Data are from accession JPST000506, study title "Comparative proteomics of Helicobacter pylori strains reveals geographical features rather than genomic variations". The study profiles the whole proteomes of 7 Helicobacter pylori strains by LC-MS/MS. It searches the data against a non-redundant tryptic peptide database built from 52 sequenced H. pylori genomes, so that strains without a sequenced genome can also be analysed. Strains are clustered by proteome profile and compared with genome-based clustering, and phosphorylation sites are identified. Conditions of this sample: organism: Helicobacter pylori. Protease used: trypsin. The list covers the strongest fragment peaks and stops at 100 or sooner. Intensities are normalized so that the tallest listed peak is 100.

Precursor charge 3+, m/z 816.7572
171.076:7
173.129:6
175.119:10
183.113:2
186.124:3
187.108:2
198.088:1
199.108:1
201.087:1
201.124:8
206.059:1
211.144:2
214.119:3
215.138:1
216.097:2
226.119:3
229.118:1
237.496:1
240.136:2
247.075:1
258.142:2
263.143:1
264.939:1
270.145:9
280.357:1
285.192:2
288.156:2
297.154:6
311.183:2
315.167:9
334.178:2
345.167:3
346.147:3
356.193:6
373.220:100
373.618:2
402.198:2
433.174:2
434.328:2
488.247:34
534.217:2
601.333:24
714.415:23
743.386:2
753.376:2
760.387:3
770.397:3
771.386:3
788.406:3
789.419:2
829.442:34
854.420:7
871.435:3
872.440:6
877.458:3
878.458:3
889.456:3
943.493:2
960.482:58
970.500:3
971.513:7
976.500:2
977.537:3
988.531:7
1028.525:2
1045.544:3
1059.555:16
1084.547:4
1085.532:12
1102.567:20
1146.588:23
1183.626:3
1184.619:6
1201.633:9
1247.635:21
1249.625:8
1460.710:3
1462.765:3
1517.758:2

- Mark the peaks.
  - y1 +R, 175.119
- y3 +PT, 373.220
- y4 +D, 488.247
- y5 +L, 601.333
- y6 +I, 714.415
- y7 +D, 829.442
- y8 +M, 960.482
- y9 +V, 1059.555
- y10 +S, 1146.588
- y11 +T, 1247.635
- b2 +QP, 226.119
- b7, 788.406
- b8 +T, 889.456
- b9 +V, 988.531
- b10 +G, 1045.544
- b11 +G, 1102.567
- b12 +V, 1201.633
- y3-NH3, 356.193
- b3-H2O, 345.167
- b7-H2O, 770.397
- b7-NH3, 771.386
- b10-NH3, 1028.525
- b11-H2O, 1084.547
- b11-NH3, 1085.532
- b12-H2O, 1183.626
- b12-NH3, 1184.619
- internal-SL-CO, 173.129
- internal-SL-H2O, 183.113
- internal-SV, 187.108
- internal-QS-H2O, 198.088
- internal-PT, 199.108
- internal-SL, 201.124
- internal-VGG, 214.119
- internal-LT, 215.138
- internal-QS, 216.097
- internal-DI, 229.118
- internal-MD, 247.075
- internal-VTS-H2O, 270.145
- internal-VTS, 288.156
- internal-TVGG, 315.167
- internal-VMD, 346.147
- internal-SVMD, 433.174

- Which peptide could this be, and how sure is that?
  QPHPQSLTVGGVTSVMDILDPTR [99%]

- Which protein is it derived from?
  Nickel-dependent hydrogenase large subunit (EGM89_00825, A0AB74KMF6, Helicobacter pylori), residues 214 to 236 (shared; other genes: 33).

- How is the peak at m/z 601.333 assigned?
  m/z 601.333 is labelled y5, which refers to the last 5 residues (LDPTR), charge 1+.